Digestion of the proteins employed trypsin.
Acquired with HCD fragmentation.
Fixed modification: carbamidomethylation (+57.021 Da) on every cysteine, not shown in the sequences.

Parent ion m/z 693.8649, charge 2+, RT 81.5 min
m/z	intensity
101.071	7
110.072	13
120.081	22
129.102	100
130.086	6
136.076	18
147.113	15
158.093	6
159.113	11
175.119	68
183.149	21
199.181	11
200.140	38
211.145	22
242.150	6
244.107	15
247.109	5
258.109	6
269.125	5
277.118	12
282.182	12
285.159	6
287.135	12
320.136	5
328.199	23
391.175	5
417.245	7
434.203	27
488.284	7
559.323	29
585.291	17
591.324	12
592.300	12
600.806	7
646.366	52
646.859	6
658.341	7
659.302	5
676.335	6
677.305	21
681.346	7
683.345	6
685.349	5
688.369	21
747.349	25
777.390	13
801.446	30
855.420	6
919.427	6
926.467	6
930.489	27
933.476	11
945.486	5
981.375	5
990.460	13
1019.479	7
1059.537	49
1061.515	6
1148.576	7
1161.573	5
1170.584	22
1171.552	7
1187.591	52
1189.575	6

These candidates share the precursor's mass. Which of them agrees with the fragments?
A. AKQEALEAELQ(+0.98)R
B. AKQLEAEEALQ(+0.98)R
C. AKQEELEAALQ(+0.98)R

AKQEELEAALQ(+0.98)R, candidate C. Matched b and y ions stand at 8 for A, 8 for B and 12 for C.

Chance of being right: 0.99
Peak identities:
mz,ion
175.119,y(1)
417.245,y(3)
488.284,y(4)
559.323,y(5)
688.369,y(6)
801.446,y(7)
930.489,y(8)
1059.537,y(9)
1187.591,y(10)
658.341,y(11)(2+)
200.140,b(2)
328.199,b(3)
158.093,y(1)-NH3
287.135,y(2)-NH3
585.291,y(10)-H2O(2+)
685.349,prec-NH3(2+)
258.109,internal QE
101.071,imm(Q)